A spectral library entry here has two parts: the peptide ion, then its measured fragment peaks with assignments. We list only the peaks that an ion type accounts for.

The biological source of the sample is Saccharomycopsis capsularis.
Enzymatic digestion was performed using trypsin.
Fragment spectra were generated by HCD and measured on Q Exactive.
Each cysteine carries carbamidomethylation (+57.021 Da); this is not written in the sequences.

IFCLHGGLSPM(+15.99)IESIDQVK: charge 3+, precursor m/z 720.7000
101.071 13 immonium Q
102.055 10 immonium E
110.071 48 immonium H
120.081 100 immonium F
129.102 44 y1-H2O
130.086 31 y1-NH3
133.043 19 immonium C(cam)
147.113 51 y1
173.128 26 internal-LS-CO
195.088 8 internal-HG
201.123 34 internal-LS
215.140 15 internal-IE-CO
217.082 7 internal-ES
229.153 8 y2-NH3
233.130 8 internal-M(+15.99)I-CO
233.165 53 a2
243.134 10 internal-IE
244.093 32 internal-DQ
245.095 98 internal-PM(+15.99)
246.180 30 y2
251.150 8 internal-LH
261.127 7 internal-M(+15.99)I
261.160 27 b2
356.230 12 y3-H2O
357.175 7 internal-IDQ
357.214 21 y3-NH3
358.177 12 internal-PM(+15.99)I
374.238 19 y3
411.178 11 internal-CLH
421.188 21 b3
444.209 11 internal-SIDQ
472.241 11 y4-NH3
484.240 8 b9-H2O++
487.219 14 internal-PM(+15.99)IE
489.266 37 y4
532.771 25 b10-H2O++
541.772 22 b10++
579.290 8 y10-H2O++
588.302 61 y10++
602.346 15 y5
606.286 21 b11-H2O++
615.285 14 b11++
615.791 14 b11++ iso1
643.334 15 a5
671.332 19 b5
689.382 81 y6
728.356 9 b6
785.372 34 b7
800.402 21 y7-H2O
818.423 69 y7
870.453 11 y16++
898.464 25 b8
931.505 54 y8
967.484 49 b9-H2O
985.490 42 b9
1078.534 7 y9
1229.565 13 b11
Assignment confidence: confident, 99%

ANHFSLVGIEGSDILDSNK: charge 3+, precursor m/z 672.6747
102.055 57 immonium E
110.071 66 immonium H
120.081 94 immonium F
129.102 100 y1-H2O
130.085 35 y1-NH3
143.117 99 internal-GI-CO
147.112 47 y1
169.060 16 b2-NH3
171.112 39 internal-GI
173.128 14 internal-SL-CO
185.164 55 internal-LV-CO
187.071 15 internal-EG
199.180 28 internal-IL-CO
201.122 61 internal-SL
213.159 28 internal-LV
227.175 22 internal-IL
229.118 52 internal-DI
242.076 17 internal-GSD-H2O
244.128 30 y2-NH3
260.087 18 internal-GSD
261.155 30 y2
285.133 12 internal-HF
300.156 13 internal-GIE
305.133 10 b3-H2O
316.148 12 internal-SDI
323.145 53 b3
348.186 65 y3
389.129 12 internal-EGSD
463.212 88 y4
470.212 27 b4
539.236 13 b5-H2O
557.245 40 b5
576.296 91 y5
642.329 18 a6
652.318 39 b6-H2O
670.330 45 b6
689.375 36 y6
741.405 12 a7
752.366 12 b7-NH3
769.395 41 b7
798.417 12 a8
804.397 21 y7
808.407 13 b8-H2O
809.390 24 b8-NH3
826.415 95 b8
891.436 16 y8
930.441 10 y9-H2O
931.439 11 y9-NH3
939.493 19 b9
948.460 74 y9
1068.551 11 b10
1077.506 34 y10
Assignment confidence: confident, 99%

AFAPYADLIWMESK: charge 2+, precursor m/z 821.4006
102.055 3 immonium E
104.053 2 immonium M
120.081 52 immonium F
129.102 14 y1-H2O
130.086 6 y1-NH3
136.075 32 immonium Y
141.102 12 internal-AP-CO
147.112 9 y1
159.091 7 immonium W
169.097 12 internal-AP
191.117 81 a2
199.180 3 internal-LI-CO
201.123 2 internal-DL-CO
207.112 4 internal-YA-CO
216.134 5 y2-H2O
219.112 100 b2
227.175 2 internal-LI
229.118 3 internal-DL
233.093 2 internal-ME-CO
233.128 65 internal-PY-CO
234.145 24 y2
235.107 2 internal-YA
243.079 4 internal-ME-H2O
261.091 3 internal-ME
261.122 33 internal-PY
300.155 5 internal-ADL
318.125 4 internal-WM
332.160 21 internal-APY
342.202 4 internal-DLI
345.175 12 y3-H2O
350.134 5 internal-YAD
363.185 10 y3
403.194 3 internal-APYA
447.185 26 internal-PYAD
463.214 3 internal-YADL
494.226 16 y4
528.277 3 internal-DLIW
560.268 13 internal-PYADL
662.297 2 y5-H2O
673.353 7 internal-PYADLI
676.829 14 y11++
680.304 32 y5
712.346 2 y12++
793.388 14 y6
906.471 10 y7
1021.497 17 y8
1092.532 31 y9
1255.595 16 y10
1352.649 11 y11
Assignment confidence: confident, 99%

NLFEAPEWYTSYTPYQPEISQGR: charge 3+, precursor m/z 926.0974
101.071 9 immonium Q
102.055 4 immonium E
120.080 46 immonium F
136.075 78 immonium Y
141.102 5 internal-AP-CO
158.092 3 y1-NH3
159.091 19 immonium W
169.096 5 internal-AP
171.112 5 internal-TP-CO
175.119 5 y1
181.097 4 internal-TP-H2O
183.113 10 internal-IS-H2O
199.107 12 internal-TP
200.139 62 a2
201.123 3 internal-IS
216.098 3 internal-SQ
223.108 4 internal-SY-CO
227.102 26 internal-PE
228.133 28 b2
232.140 5 y2
233.128 31 internal-PY-CO
237.123 5 internal-YT-CO
247.106 4 internal-YT-H2O
249.123 4 internal-FE-CO
251.101 4 internal-SY
261.122 27 internal-PY
265.117 6 internal-YT
277.117 15 internal-FE
292.128 6 internal-YQ
316.129 4 internal-EW
334.139 4 internal-YTS-H2O
348.154 14 internal-FEA
352.151 3 internal-YTS
357.185 3 b3-H2O
358.175 4 b3-NH3
360.198 3 y3
375.201 23 b3
389.180 32 internal-PYQ
393.707 16 y7++
413.179 17 internal-PEW
430.205 3 y4-NH3
447.230 21 y4
448.730 15 y8-H2O++
487.215 3 b4-NH3
490.224 5 internal-TPYQ
504.244 6 b4
560.312 15 y5
575.278 9 b5
576.241 4 internal-PEWY
587.791 11 y10++
638.313 5 y11++
689.361 7 y6
769.379 6 y7-NH3
786.407 100 y7
801.367 3 b7
896.442 3 y8-H2O
897.435 6 y8-NH3
914.462 11 y8
970.420 3 b8-NH3
1077.518 5 y9
1174.581 43 y10
1275.609 6 y11
Assignment confidence: confident, 99%